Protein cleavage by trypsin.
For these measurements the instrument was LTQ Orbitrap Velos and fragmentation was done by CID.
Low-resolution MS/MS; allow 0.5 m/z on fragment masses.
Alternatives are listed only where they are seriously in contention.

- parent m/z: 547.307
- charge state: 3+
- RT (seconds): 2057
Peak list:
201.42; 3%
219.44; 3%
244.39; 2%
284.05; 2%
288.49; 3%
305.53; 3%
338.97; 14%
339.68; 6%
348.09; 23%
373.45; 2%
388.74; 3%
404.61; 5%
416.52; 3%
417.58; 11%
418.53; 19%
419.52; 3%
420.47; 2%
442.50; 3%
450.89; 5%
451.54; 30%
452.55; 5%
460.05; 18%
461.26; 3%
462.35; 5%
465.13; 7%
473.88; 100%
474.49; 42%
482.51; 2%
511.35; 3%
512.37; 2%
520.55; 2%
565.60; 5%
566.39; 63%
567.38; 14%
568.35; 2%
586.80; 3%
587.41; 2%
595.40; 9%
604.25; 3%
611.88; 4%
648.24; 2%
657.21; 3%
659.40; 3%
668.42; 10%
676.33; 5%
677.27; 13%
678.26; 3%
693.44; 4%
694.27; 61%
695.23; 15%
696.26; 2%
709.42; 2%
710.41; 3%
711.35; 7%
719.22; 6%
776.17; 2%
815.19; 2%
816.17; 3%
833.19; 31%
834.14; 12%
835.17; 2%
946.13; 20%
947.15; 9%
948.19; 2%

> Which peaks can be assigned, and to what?
y2 566.39
y3 694.27
y3(2+) 348.09
y8(2+) 611.88
b3 604.25
b4 719.22
b5 833.19
b5(2+) 417.58
b6(2+) 473.88
b8(2+) 595.40
y3-18 676.33
y3-17 677.27
y2+i 567.38
y3-17+i 678.26
y3+i 695.23
b5+i 834.14

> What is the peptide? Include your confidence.
[iTRAQ8plex]-LEGDNIQDK[iTRAQ8plex] [very strong, 99%]